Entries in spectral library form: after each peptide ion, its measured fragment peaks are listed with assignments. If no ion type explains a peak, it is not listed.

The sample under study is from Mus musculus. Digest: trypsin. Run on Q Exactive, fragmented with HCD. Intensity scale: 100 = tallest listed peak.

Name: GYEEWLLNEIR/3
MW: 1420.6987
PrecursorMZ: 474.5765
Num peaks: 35
136.076 76 imm Y
158.092 6 y1-17
159.092 38 imm W
175.119 27 y1
193.098 85 a2
199.181 5 LL-28 internal
221.093 24 b2
227.175 3 LL internal
228.136 4 LN internal
231.098 6 EE-28 internal
241.083 8 EE-18 internal
244.093 10 NE internal
259.093 13 EE internal
271.177 8 y2-17
272.177 11 WL-28 internal
288.204 51 y2
293.114 4 YE internal
298.120 5 EW-18 internal
300.171 5 WL internal
316.130 4 EW internal
350.136 9 b3
357.179 6 LNE internal
399.237 3 y3-18
417.247 17 y3
422.160 3 YEE internal
479.180 7 b4
514.262 17 y4-17
531.291 100 y4
627.347 10 y5-17
637.265 6 a5
644.375 68 y5
665.262 9 b5
757.460 16 y6
778.345 5 b6
943.537 6 y7
Confidence in the match: 0.99

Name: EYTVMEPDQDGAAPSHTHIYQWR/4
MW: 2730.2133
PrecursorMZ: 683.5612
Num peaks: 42
136.076 31 imm Y
173.128 47 TV-28 internal
175.119 25 y1
185.092 19 PS internal
201.123 30 TV internal
213.087 59 PD internal
233.095 22 ME-28 internal
244.092 29 DQ internal
261.090 39 ME internal
265.118 83 a2
275.102 24 b2-18
293.112 26 b2
341.145 45 PDQ internal
361.198 12 y2
376.149 80 b3-18
394.160 22 b3
456.172 49 PDQD internal
457.214 31 VMEP internal
475.219 63 b4-18
489.258 14 y3
493.226 10 b4
570.789 17 y8^2
606.256 13 b5-18
652.319 42 y4
653.825 15 y10-18^2
654.320 24 y10-17^2
660.310 37 y17^3
662.830 100 y10^2
698.350 46 y11^2
733.869 15 y12^2
735.299 21 b6-18
762.379 76 y13^2
765.404 28 y5
811.383 10 y14-17^2
819.892 45 y14^2
875.409 28 y15-17^2
883.919 12 y15^2
902.462 45 y6
941.436 13 y16^2
989.960 28 y17^2
1003.510 34 y7
1324.658 34 y10
Confidence in the match: 0.99

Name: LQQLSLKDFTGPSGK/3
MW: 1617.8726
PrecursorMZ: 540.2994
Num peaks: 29
130.086 6 y1-17
147.113 7 y1
173.128 11 LS-28 internal
186.123 6 y2-18
201.124 15 LS internal
204.134 20 y2
214.155 26 a2
224.139 7 b2-18
225.124 22 b2-17
242.150 62 b2
257.125 8 QQ internal
353.184 10 b3-17
370.208 20 b3
388.220 20 y4
445.240 47 y5
468.743 16 y9^2
546.289 36 y6
568.803 29 y11^2
625.346 25 y12^2
680.365 34 y13-18^2
680.862 100 y13-17^2
689.373 25 y13^2
693.357 33 y7
744.891 67 y14-17^2
753.400 12 y14^2
808.383 79 y8
936.484 37 y9
1049.562 10 y10
1136.595 32 y11
Confidence in the match: 0.99